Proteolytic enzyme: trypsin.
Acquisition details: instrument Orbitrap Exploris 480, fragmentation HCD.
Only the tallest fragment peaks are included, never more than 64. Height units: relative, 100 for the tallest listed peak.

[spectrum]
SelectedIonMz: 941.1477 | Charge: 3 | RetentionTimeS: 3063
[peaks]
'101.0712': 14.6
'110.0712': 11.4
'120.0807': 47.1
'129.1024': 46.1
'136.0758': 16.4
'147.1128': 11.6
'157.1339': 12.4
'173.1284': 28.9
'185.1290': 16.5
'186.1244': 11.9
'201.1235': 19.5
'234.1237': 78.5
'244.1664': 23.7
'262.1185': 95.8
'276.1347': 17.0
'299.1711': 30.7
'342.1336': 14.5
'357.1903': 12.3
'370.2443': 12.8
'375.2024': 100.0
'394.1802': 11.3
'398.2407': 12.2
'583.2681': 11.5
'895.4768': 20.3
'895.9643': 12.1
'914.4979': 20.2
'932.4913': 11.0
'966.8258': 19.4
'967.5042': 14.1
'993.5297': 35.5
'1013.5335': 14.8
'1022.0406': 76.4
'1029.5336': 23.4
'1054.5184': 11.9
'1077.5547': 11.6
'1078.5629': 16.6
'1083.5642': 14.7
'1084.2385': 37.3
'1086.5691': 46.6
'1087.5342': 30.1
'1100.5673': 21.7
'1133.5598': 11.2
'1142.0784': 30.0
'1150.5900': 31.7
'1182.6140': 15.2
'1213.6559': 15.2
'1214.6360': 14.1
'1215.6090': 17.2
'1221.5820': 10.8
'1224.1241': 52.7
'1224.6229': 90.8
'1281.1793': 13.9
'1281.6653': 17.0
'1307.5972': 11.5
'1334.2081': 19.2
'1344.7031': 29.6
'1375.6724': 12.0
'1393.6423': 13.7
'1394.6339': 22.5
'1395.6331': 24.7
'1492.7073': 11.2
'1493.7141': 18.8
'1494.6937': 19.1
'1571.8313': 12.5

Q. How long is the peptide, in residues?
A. Number of residues: 25.

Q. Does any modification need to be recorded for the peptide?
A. No, there is none to report.

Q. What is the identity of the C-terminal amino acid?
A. Lysine (K).

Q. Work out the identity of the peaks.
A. imm Q 101.0712, imm F 120.0807, y1-H2O 129.1024, y1 147.1128, int. LA-CO 157.1339, int. LA 185.1290, a2 234.1237, y2 244.1664, b2 262.1185, int. FQ 276.1347, int. ANI 299.1711, b3-H2O 357.1903, b3 375.2024, y16²⁺ 895.4768, y8 914.4979, y18²⁺ 993.5297, y19-NH3²⁺ 1013.5335, y19²⁺ 1022.0406, y9 1029.5336, y20-H2O²⁺ 1077.5547, y20²⁺ 1086.5691, y10 1100.5673, y21-NH3²⁺ 1142.0784, y21²⁺ 1150.5900, y11 1213.6559, y22-NH3²⁺ 1215.6090, y22²⁺ 1224.1241, y22²⁺ 13C 1224.6229, y12 1344.7031, y14 1571.8313

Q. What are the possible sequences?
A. NFIFQEGPVFANIMLADEINRASPK [0.99]

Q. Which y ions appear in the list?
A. y1, y2, y8, y9, y10, y11, y12, y14, y16, y18, y19, y20, y21 and y22.

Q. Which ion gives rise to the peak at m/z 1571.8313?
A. What appears at m/z 1571.8313 is y14, namely the last 14 residues (NIMLADEINRASPK), charge 1+.

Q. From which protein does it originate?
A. ATPase associated with various cellular activities AAA_3 (Amuc_1170, B2URB0), residues 103 to 127.

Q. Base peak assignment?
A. m/z 375.2024 = b3; the first 3 residues (NFI), charge 1+.